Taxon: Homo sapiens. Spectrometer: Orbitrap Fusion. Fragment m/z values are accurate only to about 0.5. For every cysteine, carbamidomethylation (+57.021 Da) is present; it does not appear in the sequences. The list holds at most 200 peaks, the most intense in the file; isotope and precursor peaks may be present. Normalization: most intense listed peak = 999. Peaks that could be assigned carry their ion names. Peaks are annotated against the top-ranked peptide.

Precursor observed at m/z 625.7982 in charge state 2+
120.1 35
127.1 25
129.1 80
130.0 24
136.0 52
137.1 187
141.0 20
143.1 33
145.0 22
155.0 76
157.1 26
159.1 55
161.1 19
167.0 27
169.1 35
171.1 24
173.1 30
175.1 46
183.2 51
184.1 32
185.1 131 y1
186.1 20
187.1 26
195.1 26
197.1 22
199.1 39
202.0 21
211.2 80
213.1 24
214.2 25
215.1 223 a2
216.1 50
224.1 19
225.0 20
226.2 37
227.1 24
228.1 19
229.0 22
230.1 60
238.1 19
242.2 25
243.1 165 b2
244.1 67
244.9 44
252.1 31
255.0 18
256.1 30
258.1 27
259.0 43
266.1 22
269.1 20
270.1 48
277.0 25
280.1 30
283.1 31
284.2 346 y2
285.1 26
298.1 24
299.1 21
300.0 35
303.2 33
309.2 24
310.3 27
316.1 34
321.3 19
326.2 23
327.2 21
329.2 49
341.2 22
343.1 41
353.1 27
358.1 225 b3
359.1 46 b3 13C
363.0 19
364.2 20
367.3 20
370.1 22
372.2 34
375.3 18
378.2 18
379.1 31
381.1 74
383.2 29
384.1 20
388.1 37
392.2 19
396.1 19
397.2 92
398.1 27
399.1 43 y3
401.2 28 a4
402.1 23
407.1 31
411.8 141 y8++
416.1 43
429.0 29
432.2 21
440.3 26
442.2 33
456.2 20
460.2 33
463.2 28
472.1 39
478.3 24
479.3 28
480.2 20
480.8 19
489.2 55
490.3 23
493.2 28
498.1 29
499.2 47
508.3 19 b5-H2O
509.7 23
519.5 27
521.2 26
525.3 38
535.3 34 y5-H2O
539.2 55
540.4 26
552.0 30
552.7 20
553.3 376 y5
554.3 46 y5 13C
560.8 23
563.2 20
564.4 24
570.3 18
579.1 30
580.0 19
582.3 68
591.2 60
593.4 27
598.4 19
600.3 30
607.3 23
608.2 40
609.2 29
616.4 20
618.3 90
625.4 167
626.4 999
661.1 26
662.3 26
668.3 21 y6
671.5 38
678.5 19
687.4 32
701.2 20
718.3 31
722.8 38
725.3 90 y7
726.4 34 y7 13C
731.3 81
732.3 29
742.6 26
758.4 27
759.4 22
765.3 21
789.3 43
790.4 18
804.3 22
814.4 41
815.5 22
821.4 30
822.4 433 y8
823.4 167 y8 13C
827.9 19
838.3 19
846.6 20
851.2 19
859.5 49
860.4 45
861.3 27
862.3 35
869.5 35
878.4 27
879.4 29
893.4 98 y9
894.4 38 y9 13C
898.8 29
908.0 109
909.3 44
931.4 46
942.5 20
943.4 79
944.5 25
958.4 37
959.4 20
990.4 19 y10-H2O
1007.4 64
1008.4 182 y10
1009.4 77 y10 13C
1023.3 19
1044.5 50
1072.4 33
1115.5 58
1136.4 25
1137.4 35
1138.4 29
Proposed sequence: IEDAPGDGPDVR[+10.0083]
Chance of being right: 99%
Mods: a heavy SILAC label on R12; Precursor mass error: +0.3 ppm; Matched intensity: 30%; Bonds covered: 9 of 11; Source protein: P antigen family member 5 (PAGE5, Q96GU1); Protein positions: 99-110; Taxon: Homo sapiens; Stretches of unproven order: I1-E2, G8-P9